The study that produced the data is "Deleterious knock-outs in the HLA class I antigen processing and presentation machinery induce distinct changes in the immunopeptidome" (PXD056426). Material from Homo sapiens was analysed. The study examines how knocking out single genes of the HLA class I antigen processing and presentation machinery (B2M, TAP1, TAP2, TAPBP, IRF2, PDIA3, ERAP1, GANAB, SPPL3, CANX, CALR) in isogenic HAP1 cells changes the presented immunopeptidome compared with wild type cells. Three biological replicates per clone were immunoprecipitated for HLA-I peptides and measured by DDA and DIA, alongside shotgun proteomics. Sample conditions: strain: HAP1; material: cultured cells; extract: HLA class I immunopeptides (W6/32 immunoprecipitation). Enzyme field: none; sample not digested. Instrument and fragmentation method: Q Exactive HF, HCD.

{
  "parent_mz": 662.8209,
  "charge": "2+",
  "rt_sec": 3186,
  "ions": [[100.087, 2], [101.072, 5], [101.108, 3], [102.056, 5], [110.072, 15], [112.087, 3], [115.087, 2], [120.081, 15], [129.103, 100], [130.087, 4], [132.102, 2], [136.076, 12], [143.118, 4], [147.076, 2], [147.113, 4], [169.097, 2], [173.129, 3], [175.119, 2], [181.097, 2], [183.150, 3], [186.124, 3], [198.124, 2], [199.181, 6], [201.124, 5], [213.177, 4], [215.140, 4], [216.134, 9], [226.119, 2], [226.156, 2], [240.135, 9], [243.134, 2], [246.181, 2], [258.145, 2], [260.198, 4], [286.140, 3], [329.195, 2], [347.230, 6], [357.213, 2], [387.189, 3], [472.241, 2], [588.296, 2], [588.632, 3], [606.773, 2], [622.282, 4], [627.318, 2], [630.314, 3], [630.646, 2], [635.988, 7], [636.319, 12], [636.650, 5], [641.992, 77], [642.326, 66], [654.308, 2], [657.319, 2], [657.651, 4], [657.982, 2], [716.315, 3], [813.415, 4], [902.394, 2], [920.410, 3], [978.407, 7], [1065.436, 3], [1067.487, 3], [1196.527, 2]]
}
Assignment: KEVDEDFDSKL - 90%
Mods: none
Formula: C57H89N13O23
Monoisotopic mass: 1323.6194 Da
Explained intensity: 14%
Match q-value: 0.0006
Organism: Homo sapiens
Stretches of unproven order: E5-D6, F7-D8
Fragment assignments: 101.108 is a1, 102.056 is immonium E, 120.081 is immonium F, 132.102 is y1, 240.135 is b2-H2O, 258.145 is b2, 260.198 is y2, 347.230 is y3, 357.213 is b3, 472.241 is b4, 654.308 is precursor-NH3++, 716.315 is b6, 978.407 is b8, 1065.436 is b9, 1067.487 is y9, 1196.527 is y10